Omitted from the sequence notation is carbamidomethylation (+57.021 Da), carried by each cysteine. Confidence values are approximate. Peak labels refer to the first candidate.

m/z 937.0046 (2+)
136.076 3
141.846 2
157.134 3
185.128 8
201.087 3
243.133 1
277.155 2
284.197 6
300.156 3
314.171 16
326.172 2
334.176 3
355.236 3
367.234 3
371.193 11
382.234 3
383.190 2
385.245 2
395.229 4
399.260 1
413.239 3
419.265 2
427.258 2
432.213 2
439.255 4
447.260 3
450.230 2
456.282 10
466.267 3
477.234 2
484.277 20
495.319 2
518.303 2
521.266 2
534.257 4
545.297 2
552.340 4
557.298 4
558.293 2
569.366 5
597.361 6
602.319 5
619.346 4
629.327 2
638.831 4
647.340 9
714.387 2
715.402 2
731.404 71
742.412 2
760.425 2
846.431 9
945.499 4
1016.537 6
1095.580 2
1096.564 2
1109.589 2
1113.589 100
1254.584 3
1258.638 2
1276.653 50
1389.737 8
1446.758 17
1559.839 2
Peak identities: 450.230 -> y4; 521.266 -> y5 +A; 731.404 -> y7 +PL; 846.431 -> y8 +D; 945.499 -> y9 +V; 1016.537 -> y10 +A; 1113.589 -> y11 +P; 557.298 -> y11^2+; 1276.653 -> y12 +Y; 638.831 -> y12^2+; 1389.737 -> y13 +I; 1446.758 -> y14 +G; 1559.839 -> y15 +L; 185.128 -> b2 +IA; 314.171 -> b3 +E; 427.258 -> b4 +L; 484.277 -> b5 +G; 597.361 -> b6 +I; 760.425 -> b7 +Y; 1095.580 -> y11-H2O; 1096.564 -> y11-NH3; 1258.638 -> y12-H2O; 466.267 -> b5-H2O; 742.412 -> b7-H2O; 157.134 -> a2; 399.260 -> a4; 456.282 -> a5; 569.366 -> a6; 201.087 -> internal-AE; 243.133 -> internal-EL; 277.155 -> internal-IY; 284.197 -> internal-LGI; 300.156 -> internal-ELG; 326.172 -> internal-DPL; 334.176 -> internal-GIY; 371.193 -> internal-AELG; 383.190 -> internal-PAVD; 413.239 -> internal-ELGI; 447.260 -> internal-LGIY; 136.076 -> Y immonium
Interpretation: IAELGIYPAVDPLASTSR [high]
Elemental formula: C84H137N21O27
Monoisotopic mass: 1871.9993 Da
Bonds covered: 12 of 17
Protein: ATP synthase subunit beta (atpD, D8DW44)
Position in protein: 368-385

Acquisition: Species sampled: Segatella baroniae B14. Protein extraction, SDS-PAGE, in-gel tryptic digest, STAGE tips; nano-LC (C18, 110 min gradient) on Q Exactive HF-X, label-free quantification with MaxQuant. Conditions of this sample: strain: B14; material: cells; medium: M2-B. Peptides were generated by digestion with trypsin. Acquired with HCD fragmentation.